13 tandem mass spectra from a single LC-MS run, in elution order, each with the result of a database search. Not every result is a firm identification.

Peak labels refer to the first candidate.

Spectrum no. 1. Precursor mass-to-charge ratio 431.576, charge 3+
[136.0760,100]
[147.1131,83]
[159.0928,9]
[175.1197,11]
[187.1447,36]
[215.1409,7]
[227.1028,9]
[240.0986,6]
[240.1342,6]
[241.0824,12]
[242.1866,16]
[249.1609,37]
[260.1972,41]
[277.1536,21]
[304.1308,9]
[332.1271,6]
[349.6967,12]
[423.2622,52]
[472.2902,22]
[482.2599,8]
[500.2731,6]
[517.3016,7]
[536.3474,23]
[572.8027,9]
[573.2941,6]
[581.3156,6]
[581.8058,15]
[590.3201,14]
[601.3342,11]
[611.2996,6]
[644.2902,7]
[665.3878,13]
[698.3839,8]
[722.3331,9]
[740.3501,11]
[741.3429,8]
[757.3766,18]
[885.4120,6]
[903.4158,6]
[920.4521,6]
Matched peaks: {"136.0760": "imm. Y", "147.1131": "y(1)", "242.1866": "b(2)", "249.1609": "int(IY-CO)", "260.1972": "y(2)", "277.1536": "int(IY)", "423.2622": "y(3)", "482.2599": "b(4)-H2O", "500.2731": "b(4)", "536.3474": "y(4)", "581.3156": "y(9)-H2O++", "581.8058": "y(9)-NH3++", "590.3201": "y(9)++", "611.2996": "b(5)-NH3", "665.3878": "y(5)", "740.3501": "b(6)-NH3", "757.3766": "b(6)"}
Shortlist:
1. LKEEQEIYIK [very high]

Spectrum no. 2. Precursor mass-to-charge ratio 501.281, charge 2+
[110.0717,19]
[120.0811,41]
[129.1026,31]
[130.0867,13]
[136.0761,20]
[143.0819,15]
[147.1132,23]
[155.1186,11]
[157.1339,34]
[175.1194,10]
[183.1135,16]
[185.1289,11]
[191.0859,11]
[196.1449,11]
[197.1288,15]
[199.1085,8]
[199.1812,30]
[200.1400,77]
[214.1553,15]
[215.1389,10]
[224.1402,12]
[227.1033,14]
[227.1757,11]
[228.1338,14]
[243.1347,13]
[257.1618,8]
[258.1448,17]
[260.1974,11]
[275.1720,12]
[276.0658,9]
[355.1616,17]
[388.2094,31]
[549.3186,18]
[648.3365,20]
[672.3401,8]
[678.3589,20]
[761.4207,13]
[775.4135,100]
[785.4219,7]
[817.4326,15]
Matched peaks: {"129.1026": "y(1)-H2O", "130.0867": "y(1)-NH3", "147.1132": "y(1)", "157.1339": "a(2)", "185.1289": "b(2)", "258.1448": "y(2)-H2O", "817.4326": "y(7)"}
Shortlist:
1. AIAELIDEK [high]

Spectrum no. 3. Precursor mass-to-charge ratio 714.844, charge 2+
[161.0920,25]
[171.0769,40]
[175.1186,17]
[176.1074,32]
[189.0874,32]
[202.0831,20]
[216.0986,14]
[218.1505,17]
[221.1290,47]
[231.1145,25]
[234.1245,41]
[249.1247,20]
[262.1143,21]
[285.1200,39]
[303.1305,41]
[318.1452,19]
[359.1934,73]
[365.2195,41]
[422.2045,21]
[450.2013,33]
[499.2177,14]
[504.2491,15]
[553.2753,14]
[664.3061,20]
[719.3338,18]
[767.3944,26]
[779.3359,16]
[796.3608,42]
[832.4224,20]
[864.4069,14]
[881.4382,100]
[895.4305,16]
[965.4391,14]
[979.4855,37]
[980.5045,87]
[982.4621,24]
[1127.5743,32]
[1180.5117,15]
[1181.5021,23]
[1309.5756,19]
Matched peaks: {"202.0831": "b(2)", "285.1200": "b(3)-H2O", "303.1305": "b(3)", "422.2045": "a(4)", "450.2013": "b(4)", "719.3338": "y(6)", "832.4224": "y(7)", "979.4855": "y(8)"}
Shortlist:
1. NSTFFLTENNNK [high]

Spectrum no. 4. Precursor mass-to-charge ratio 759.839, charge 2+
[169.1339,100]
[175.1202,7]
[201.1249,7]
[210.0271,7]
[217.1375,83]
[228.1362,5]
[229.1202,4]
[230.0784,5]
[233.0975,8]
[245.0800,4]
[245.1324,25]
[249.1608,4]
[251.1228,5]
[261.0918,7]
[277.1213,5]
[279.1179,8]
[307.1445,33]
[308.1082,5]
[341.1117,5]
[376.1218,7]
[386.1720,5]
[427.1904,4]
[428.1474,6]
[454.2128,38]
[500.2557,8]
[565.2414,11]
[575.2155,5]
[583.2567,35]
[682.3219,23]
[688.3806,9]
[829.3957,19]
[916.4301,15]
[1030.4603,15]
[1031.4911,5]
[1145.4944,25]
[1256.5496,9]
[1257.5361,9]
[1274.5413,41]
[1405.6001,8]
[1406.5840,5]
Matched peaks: {"201.1249": "int(VE-CO)", "217.1375": "a(2)", "229.1202": "int(VE)", "230.0784": "int(DN)", "233.0975": "int(ME-CO)", "245.0800": "int(ED)", "245.1324": "b(2)", "261.0918": "int(ME)", "277.1213": "int(EF)", "307.1445": "y(2)", "308.1082": "int(FC[+57.0215])", "376.1218": "int(MED)", "454.2128": "y(3)", "565.2414": "y(4)-H2O", "583.2567": "y(4)", "682.3219": "y(5)", "829.3957": "y(6)", "916.4301": "y(7)", "1030.4603": "y(8)", "1145.4944": "y(9)", "1274.5413": "y(10)"}
Shortlist:
1. LMEDNSFVEFC[+57.0215]K [very high]

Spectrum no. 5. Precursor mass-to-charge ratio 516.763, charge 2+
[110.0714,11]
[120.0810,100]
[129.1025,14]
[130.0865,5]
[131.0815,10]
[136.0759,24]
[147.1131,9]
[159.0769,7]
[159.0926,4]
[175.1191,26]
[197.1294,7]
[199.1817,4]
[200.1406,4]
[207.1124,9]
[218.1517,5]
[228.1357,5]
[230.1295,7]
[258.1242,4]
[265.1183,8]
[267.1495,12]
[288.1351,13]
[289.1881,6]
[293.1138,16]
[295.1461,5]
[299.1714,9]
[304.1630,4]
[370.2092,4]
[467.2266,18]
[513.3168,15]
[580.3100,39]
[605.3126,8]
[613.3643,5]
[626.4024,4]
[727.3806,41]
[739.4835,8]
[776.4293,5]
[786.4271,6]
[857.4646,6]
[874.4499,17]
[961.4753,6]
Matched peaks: {"120.0810": "imm. F", "131.0815": "a(2)", "136.0759": "imm. Y", "159.0769": "b(2)", "175.1191": "y(1)", "265.1183": "int(YE-CO)", "267.1495": "int(FF-CO)", "288.1351": "b(3)-H2O", "293.1138": "int(YE)", "295.1461": "int(FF)", "304.1630": "y(2)", "467.2266": "y(3)", "580.3100": "y(4)", "727.3806": "y(5)", "874.4499": "y(6)", "961.4753": "y(7)"}
Shortlist:
1. ASFFLYER [very high]

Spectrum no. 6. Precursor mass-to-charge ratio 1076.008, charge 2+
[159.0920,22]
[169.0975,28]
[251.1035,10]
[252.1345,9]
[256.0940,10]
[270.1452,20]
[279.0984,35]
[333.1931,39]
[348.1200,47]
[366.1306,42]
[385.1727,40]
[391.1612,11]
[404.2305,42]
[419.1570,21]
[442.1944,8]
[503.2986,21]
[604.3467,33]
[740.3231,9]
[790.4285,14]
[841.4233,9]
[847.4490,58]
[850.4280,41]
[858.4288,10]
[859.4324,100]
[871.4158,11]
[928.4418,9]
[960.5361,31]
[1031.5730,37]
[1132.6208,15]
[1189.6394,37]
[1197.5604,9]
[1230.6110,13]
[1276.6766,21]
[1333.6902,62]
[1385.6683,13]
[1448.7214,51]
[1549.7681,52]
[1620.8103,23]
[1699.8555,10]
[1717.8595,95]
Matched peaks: {"1230.6110": "y(10)"}
Shortlist:
1. [-17.0265]-QMVSTDYIIQSNDFIEHK [low]
2. C[+57.0215]IPSGSGSTATREGESPSRSK [very low]

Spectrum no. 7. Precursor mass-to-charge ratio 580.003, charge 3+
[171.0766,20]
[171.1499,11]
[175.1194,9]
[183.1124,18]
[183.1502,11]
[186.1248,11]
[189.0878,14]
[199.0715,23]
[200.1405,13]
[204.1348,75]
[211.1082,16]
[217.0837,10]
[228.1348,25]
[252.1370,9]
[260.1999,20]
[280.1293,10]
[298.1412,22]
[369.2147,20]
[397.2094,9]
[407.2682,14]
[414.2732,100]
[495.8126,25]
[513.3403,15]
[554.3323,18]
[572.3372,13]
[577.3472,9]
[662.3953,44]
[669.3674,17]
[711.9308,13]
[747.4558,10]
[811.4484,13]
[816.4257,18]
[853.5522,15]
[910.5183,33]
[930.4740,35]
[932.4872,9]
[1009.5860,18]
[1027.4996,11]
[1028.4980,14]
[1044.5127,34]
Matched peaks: {"186.1248": "y(2)-H2O", "189.0878": "a(2)", "199.0715": "b(2)-H2O", "204.1348": "y(2)", "217.0837": "b(2)", "298.1412": "b(3)-H2O", "397.2094": "b(4)-H2O", "414.2732": "y(4)", "495.8126": "y(9)++", "513.3403": "y(5)", "662.3953": "y(12)++", "711.9308": "y(13)++", "853.5522": "y(8)"}
Shortlist:
1. ESVVYGLHNLLVPIGK [very high]
Likely also present: INNFDFFLK/2 at m/z 579.31, with b(2) 228.1348, y(2) 260.1999, y(3) 407.2682, y(4) 554.3323, y(5) 669.3674, y(7) 930.4740, y(8) 1044.5127

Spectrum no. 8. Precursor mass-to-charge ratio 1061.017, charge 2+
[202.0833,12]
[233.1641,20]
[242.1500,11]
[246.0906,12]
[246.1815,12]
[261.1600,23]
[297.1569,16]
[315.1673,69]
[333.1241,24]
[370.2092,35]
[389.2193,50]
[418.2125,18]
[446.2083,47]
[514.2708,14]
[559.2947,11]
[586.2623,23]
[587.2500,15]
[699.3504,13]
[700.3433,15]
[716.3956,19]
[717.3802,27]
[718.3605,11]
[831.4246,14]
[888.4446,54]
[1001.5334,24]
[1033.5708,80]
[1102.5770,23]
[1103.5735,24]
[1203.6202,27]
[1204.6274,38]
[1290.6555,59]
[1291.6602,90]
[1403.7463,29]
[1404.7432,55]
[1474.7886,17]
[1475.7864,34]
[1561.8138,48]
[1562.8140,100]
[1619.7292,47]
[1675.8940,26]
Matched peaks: {"233.1641": "a(2)", "261.1600": "b(2)", "389.2193": "b(3)", "1619.7292": "y(13)"}
Shortlist:
1. FLQIPSESFYELYDQNK [low]
Likely also present: LSNMISALSTTIGDENNIVK/2 at m/z 1060.55, with y(2) 246.1815, b(3) 315.1673, b(4) 446.2083, b(5) 559.2947, y(6) 716.3956, y(7) 831.4246, y(8) 888.4446, y(10) 1102.5770, y(11) 1203.6202, y(12) 1290.6555, y(13) 1403.7463, y(15) 1561.8138

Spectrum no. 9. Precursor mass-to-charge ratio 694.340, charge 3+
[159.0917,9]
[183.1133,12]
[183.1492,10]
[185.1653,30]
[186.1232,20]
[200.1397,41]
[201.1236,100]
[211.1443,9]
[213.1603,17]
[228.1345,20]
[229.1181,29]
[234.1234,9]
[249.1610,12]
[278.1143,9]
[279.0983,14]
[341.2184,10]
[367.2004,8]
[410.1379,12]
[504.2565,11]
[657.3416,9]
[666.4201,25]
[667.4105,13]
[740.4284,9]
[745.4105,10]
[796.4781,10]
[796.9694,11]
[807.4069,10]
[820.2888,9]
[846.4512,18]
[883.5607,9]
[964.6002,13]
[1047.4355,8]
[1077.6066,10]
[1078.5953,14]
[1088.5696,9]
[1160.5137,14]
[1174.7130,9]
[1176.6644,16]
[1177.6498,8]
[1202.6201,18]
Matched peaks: {"201.1236": "a(2)", "229.1181": "b(2)", "367.2004": "y(3)", "410.1379": "int(YDM)", "504.2565": "y(4)", "745.4105": "y(6)", "846.4512": "y(7)", "1088.5696": "y(9)", "1202.6201": "y(10)"}
Shortlist:
1. DLYDMLQNELTIQHGYK [high]

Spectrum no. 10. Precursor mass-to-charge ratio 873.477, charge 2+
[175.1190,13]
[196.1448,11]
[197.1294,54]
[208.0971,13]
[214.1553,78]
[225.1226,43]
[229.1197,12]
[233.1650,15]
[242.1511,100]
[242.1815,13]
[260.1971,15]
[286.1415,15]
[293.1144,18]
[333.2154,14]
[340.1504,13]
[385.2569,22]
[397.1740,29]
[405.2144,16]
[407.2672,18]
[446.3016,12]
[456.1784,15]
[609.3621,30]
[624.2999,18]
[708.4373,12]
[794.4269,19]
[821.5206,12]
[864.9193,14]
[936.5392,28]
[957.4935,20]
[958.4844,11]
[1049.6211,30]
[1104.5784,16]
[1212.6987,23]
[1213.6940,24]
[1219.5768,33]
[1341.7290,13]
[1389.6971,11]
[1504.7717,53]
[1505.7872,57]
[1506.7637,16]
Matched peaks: {"214.1553": "a(2)", "225.1226": "b(2)-NH3", "229.1197": "int(LD)", "242.1511": "b(2)", "293.1144": "int(YE)", "333.2154": "y(3)", "405.2144": "b(3)", "446.3016": "y(4)", "456.1784": "int(YEY)", "609.3621": "y(5)", "708.4373": "y(6)", "821.5206": "y(7)", "936.5392": "y(8)", "1049.6211": "y(9)", "1212.6987": "y(10)", "1213.6940": "y(10) iso1", "1341.7290": "y(11)", "1504.7717": "y(12)", "1505.7872": "y(12) iso1"}
Shortlist:
1. IQYEYLDIVYLSVK [very high]
Likely also present: QIDGLDFYNC[+57.0215]IFLK/2 at m/z 873.44, with y(2) 260.1971, y(3) 407.2672, y(6) 794.4269, y(7) 957.4935, y(11) 1389.6971

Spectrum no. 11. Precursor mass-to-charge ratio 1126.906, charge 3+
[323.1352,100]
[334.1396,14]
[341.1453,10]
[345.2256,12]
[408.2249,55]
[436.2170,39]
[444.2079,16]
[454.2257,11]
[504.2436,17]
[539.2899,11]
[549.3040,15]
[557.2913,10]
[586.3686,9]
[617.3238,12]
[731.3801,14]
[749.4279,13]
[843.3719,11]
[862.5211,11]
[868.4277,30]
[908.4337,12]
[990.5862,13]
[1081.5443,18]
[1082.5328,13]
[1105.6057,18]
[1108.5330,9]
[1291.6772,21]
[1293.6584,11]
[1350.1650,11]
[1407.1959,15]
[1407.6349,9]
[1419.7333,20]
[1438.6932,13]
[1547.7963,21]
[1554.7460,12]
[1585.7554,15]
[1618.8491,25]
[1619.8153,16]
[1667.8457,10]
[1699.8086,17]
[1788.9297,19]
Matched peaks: {"323.1352": "b(3)-H2O", "341.1453": "b(3)", "436.2170": "b(4)-H2O", "444.2079": "int(NLDT)", "454.2257": "b(4)", "504.2436": "y(4)", "549.3040": "b(5)-H2O", "617.3238": "y(5)", "731.3801": "y(6)", "868.4277": "y(7)", "1081.5443": "y(9)", "1105.6057": "b(10)-H2O", "1438.6932": "y(12)", "1585.7554": "y(13)", "1699.8086": "y(14)"}
Shortlist:
1. EPNLINLDTINLDTLNFDEINVHNINNEK [high]
Likely also present: YSTIGLAQQWDQLYQLGLR/2 at m/z 1127.09, with y(3) 345.2256, y(5) 586.3686, y(6) 749.4279, y(7) 862.5211, y(10) 1291.6772, y(11) 1419.7333, y(12) 1547.7963, y(15) 1788.9297

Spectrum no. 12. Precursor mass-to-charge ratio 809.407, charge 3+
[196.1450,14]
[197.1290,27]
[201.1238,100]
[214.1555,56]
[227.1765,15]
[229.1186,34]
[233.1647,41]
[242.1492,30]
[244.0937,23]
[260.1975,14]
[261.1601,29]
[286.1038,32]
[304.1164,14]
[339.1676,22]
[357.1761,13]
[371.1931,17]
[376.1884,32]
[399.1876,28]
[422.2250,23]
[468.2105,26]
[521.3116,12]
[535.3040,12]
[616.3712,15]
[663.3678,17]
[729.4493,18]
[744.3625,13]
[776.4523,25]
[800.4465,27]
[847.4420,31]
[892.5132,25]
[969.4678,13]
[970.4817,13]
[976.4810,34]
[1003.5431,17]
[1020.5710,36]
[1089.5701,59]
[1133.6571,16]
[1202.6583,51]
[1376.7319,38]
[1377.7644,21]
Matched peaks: {"201.1238": "a(2)", "229.1186": "b(2)", "376.1884": "b(3)", "422.2250": "y(4)", "535.3040": "y(5)", "663.3678": "y(6)", "776.4523": "y(7)", "847.4420": "y(15)++", "969.4678": "y(17)++"}
Shortlist:
1. DIFIEDAKEC[+57.0215]MNALLQISSTK [high]
Likely also present: QINEIQYLENILK/2 at m/z 809.45, with b(2) 242.1492, y(2) 260.1975, y(5) 616.3712, y(6) 729.4493, y(7) 892.5132, y(8) 1020.5710, y(9) 1133.6571

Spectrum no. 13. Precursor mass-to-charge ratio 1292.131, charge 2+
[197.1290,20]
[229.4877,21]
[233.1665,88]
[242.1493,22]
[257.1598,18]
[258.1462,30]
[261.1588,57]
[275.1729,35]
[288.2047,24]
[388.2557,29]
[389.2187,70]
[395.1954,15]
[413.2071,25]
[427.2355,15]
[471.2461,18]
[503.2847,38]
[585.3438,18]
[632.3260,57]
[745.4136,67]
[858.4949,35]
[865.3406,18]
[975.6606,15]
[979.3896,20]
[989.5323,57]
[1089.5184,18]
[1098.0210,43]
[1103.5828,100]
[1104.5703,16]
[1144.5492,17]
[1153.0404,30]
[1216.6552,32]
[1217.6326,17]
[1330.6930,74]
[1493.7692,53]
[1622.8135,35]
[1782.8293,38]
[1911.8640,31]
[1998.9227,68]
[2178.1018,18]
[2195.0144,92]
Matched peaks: {"197.1290": "int(PV)", "233.1665": "a(2)", "242.1493": "int(LQ)", "257.1598": "y(2)-H2O", "258.1462": "y(2)-NH3", "261.1588": "b(2)", "275.1729": "y(2)", "388.2557": "y(3)", "389.2187": "b(3)", "471.2461": "int(LLED)", "503.2847": "y(4)", "585.3438": "b(5)", "632.3260": "y(5)", "745.4136": "y(6)", "858.4949": "y(7)", "989.5323": "y(8)", "1089.5184": "y(18)-NH3++", "1098.0210": "y(18)++", "1103.5828": "y(9)", "1153.0404": "y(19)-H2O++", "1216.6552": "y(10)", "1330.6930": "y(11)", "1493.7692": "y(12)", "1622.8135": "y(13)", "1782.8293": "y(14)", "1911.8640": "y(15)", "1998.9227": "y(16)", "2195.0144": "y(18)"}
Shortlist:
1. FLQPVSEC[+57.0215]EYNINMLLEDIQK [very high]

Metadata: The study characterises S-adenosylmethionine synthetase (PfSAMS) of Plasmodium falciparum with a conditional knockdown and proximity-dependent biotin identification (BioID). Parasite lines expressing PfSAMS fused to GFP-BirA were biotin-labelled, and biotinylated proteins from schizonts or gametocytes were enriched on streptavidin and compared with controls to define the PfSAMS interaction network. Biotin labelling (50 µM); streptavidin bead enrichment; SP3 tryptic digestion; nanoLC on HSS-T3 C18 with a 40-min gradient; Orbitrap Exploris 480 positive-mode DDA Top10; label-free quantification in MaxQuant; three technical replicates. Recorded for this sample: organism: Plasmodium falciparum; strain: NF54; extract: streptavidin pull-down of biotinylated proteins; method: nanoLC-MS/MS Orbitrap Exploris 480 DDA positive mode. Enzyme used for proteolysis: trypsin. Method used for fragmentation: HCD.